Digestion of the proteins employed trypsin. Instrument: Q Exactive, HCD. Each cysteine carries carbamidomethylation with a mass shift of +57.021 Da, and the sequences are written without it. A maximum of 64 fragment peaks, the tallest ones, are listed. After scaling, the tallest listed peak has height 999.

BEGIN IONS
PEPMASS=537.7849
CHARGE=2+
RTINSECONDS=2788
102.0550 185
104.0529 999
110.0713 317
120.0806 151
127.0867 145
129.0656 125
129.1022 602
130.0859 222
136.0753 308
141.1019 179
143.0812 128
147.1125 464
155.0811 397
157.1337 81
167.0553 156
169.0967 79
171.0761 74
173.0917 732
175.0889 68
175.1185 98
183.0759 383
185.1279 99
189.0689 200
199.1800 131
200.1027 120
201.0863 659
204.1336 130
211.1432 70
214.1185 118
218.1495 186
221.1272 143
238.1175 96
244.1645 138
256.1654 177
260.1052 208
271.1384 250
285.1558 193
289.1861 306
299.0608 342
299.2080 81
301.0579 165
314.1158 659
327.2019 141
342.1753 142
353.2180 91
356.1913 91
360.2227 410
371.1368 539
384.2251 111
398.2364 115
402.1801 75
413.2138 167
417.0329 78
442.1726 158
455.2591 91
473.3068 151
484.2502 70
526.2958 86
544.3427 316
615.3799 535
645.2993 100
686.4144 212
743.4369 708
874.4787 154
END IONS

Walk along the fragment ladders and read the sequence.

The neutral mass is 1073.555 Da for the 2+ precursor at m/z 537.7849.

y series, reading in from the C-terminus, initial value water plus a proton (19.018):
y1 147.1125: +128.0947 = K
y2 218.1495: +71.0370 = A
y3 289.1861: +71.0366 = A
y4 360.2227: +71.0366 = A
y5 473.3068: +113.0841 = L/I
y6 544.3427: +71.0359 = A
y7 615.3799: +71.0372 = A
y8 686.4144: +71.0345 = A
y9 743.4369: +57.0225 = G
y10 874.4787: +131.0418 = M
From the end of the y ladder to the whole peptide (MH+): 200.08 = a mass that would fit A + E

Putting the steps together: <gap 200.08>MGAAALAAAK. This is not a full sequence. Each L may be isoleucine.

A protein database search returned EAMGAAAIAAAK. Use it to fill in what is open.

200.08 = EA (calculated 200.080)
The whole peptide comes to 1073.554 Da, against 1073.555 measured.

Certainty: 0.99
What each peak is: 104.0529 [imm M], 173.0917 [a(2)], 743.4369 [y(9)], 201.0863 [b(2)], 314.1158 [b(3)-H2O], 129.1022 [y(1)-H2O], 371.1368 [b(4)-H2O], 615.3799 [y(7)], 147.1125 [y(1)], 360.2227 [y(4)], 183.0759 [b(2)-H2O], 544.3427 [y(6)], 289.1861 [y(3)], 271.1384 [internal-GAAA], 130.0859 [y(1)-NH3], 686.4144 [y(8)], 260.1052 [internal-AMG], 189.0689 [internal-MG], 218.1495 [y(2)], 102.0550 [a(1)], 256.1654 [internal-AAI], 442.1726 [b(5)-H2O], 874.4787 [y(10)], 473.3068 [y(5)], 327.2019 [internal-AAAI], 143.0812 [internal-AA], 129.0656 [internal-GA], 200.1027 [internal-GAA], 214.1185 [internal-AAA], 185.1279 [internal-AI], 157.1337 [internal-AI-CO]